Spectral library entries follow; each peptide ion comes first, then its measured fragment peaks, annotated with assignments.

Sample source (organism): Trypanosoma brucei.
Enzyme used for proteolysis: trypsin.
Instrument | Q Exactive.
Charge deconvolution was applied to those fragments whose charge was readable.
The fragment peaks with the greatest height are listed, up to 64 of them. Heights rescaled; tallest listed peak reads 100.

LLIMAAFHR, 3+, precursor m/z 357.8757
104.053 10 imm M
110.072 9 imm H
112.088 1 imm R-17
115.087 2
120.081 10 imm F
123.117 2
124.112 2
129.102 4
130.068 2
130.087 2
136.076 2
147.113 2
158.093 2 y1-17
159.066 1
169.134 33
171.011 3
175.090 6 int. MA-28
175.119 20 y1
199.181 62 a2
203.085 4 int. MA
213.168 1
217.137 33 int. IM-28
227.176 15 b2
230.128 2 y3(2+)
238.146 2
245.132 10 int. IM
252.145 2
265.645 4 y4(2+)
274.123 2 int. MAA
285.136 2 int. FH
287.008 4
295.151 6 y2-17
298.075 2
312.179 8 y2
316.170 3 int. IMA
324.146 2
340.148 3
340.203 17
373.252 3
387.209 1 int. IMAA
399.217 2
427.209 1 int. AAFH
442.221 2 y3-17
459.247 15 y3
530.285 30 y4
584.295 5 y5-17
601.321 100 y5
715.339 3 y6-17
732.362 74 y6
845.450 2 y7
Confidence: 0.99